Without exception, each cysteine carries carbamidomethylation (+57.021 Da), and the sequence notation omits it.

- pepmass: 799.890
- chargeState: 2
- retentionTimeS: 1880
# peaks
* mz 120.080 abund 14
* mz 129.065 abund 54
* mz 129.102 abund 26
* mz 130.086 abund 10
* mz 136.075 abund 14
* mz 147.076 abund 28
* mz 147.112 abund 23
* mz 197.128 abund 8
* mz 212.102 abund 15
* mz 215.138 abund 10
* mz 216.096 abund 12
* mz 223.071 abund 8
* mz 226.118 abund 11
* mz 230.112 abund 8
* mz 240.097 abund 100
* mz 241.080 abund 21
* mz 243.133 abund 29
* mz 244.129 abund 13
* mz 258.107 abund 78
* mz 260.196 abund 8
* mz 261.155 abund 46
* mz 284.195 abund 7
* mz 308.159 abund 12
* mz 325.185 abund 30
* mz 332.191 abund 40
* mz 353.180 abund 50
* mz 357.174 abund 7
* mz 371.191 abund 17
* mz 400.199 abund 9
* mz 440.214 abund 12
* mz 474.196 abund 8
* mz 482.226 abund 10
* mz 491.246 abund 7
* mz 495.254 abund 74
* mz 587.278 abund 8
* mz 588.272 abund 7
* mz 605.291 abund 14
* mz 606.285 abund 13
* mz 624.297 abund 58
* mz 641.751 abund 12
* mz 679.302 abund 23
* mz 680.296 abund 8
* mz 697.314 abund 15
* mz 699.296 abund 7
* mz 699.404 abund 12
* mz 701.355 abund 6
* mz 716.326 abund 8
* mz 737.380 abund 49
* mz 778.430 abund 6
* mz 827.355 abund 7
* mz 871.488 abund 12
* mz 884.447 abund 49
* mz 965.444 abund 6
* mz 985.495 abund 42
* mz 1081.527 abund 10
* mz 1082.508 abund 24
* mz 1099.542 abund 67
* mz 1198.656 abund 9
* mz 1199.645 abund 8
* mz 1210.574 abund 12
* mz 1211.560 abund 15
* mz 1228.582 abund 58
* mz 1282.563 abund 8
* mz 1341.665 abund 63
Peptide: EQLENTFLEYANK (prob. 0.99)
Theoretical neutral mass: 1597.7624 Da
Explained intensity: 75%
Backbone bonds with an ion: 11 of 12
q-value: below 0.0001
Source protein: Calcium homeostasis modulator family member 5 (CALHM5, A0A8C0PW10)
Taxon: Canis lupus
Measured neutral mass: 1597.765 Da
Annotated peaks:
147.11: y1
261.16: y2
332.19: y3
495.25: y4
624.30: y5
737.38: y6
884.45: y7
985.50: y8
1099.54: y9
1228.58: y10
1341.67: y11
258.11: b2
371.19: b3
129.10: y1-H2O
130.09: y1-NH3
244.13: y2-NH3
606.29: y5-H2O
1081.53: y9-H2O
1082.51: y9-NH3
1210.57: y10-H2O
1211.56: y10-NH3
240.10: b2-H2O
241.08: b2-NH3
353.18: b3-H2O
482.23: b4-H2O
697.31: b6-H2O
230.11: a2
215.14: internal LE-CO
216.10: internal NT
243.13: internal LE
357.17: internal LEN
491.25: internal TFLE
120.08: immonium F
136.08: immonium Y

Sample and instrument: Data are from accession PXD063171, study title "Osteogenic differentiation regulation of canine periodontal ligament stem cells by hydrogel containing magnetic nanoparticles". The sample analysed here came from Canis lupus lupus. Proteins were proteolysed with trypsin. Instrument = Q Exactive.